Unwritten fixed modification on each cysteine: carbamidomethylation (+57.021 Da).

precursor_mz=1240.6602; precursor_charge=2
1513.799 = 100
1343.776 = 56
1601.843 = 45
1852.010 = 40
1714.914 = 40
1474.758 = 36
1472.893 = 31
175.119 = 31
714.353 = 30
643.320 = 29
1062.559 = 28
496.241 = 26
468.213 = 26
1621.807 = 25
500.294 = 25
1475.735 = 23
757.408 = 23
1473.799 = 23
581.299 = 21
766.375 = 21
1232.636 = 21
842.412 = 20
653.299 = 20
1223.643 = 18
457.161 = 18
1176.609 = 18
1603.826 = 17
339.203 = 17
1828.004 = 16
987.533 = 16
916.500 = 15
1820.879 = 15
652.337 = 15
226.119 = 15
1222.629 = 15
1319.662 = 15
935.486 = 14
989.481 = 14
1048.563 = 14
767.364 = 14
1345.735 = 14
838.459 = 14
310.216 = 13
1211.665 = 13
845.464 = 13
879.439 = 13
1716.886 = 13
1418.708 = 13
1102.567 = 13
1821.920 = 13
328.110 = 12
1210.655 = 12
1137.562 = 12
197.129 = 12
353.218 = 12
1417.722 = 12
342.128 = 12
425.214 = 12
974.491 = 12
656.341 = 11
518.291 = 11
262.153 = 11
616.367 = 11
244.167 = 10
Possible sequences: not identified
Precursor neutral mass: 2479.306 Da

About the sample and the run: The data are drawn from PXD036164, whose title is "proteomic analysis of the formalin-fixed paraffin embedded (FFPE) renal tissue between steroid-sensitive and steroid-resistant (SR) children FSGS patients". The sample derives from Homo sapiens. The sample: material: kidney biopsy, formalin-fixed paraffin-embedded; clinical group: focal segmental glomerulosclerosis (children). Proteins were proteolysed with trypsin. The measurements used Q Exactive HF as the mass spectrometer and HCD for fragmentation.